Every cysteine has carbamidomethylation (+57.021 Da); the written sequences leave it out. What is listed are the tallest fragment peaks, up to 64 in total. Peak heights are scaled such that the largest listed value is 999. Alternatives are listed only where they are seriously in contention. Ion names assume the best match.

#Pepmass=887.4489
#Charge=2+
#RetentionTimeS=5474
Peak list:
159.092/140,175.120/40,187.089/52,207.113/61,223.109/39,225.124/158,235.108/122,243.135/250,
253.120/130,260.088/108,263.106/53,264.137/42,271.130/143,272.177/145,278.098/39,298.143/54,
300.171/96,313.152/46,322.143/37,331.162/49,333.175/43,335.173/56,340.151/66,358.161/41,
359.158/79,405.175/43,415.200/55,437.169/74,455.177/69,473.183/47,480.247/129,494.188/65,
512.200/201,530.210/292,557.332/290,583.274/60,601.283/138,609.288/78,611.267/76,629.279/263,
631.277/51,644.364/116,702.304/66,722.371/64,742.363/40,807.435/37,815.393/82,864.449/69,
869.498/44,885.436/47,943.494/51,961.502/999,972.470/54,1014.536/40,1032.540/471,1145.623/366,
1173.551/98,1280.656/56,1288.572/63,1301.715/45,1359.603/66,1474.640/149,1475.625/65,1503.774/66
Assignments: 557.332 = y5; 644.364 = y6 +S; 807.435 = y7 +Y; 864.449 = y8 +G; 961.502 = y9 +P; 1032.540 = y10 +A; 1145.623 = y11 +I; 1301.715 = y13 +GV; 1503.774 = y15 +SD; 271.130 = b2 +(ac)-EV; 358.161 = b3 +S; 530.210 = b5 +DG; 629.279 = b6 +V; 742.363 = b7 +I; 943.494 = y9-H2O; 1014.536 = y10-H2O; 253.120 = b2-H2O; 340.151 = b3-H2O; 455.177 = b4-H2O; 512.200 = b5-H2O; 611.267 = b6-H2O; 243.135 = a2; 601.283 = a6; 260.088 = int. SDG; 298.143 = int. PEA; 359.158 = int. VSDG; 405.175 = int. PGYS; 631.277 = int. PGYSPE
Interpretation: (ac)-EVSDGVIAPGYSPEALK 0.85
Modifications: acetylation on the N-terminus
Explained intensity: 64%
Backbone bonds with an ion: 11 of 16
Organism: Bombyx mori
Order not fixed by the main ion series: E1-V2, P13-K17

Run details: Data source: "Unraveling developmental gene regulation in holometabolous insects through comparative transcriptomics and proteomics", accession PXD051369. The sample comes from Bombyx mori. Sample details: material: whole animal; time: pupa, day 3 post-pupation; stage: pupa. Protein digestion was performed with trypsin. MS instrument: Orbitrap Exploris 480 | fragmentation: HCD.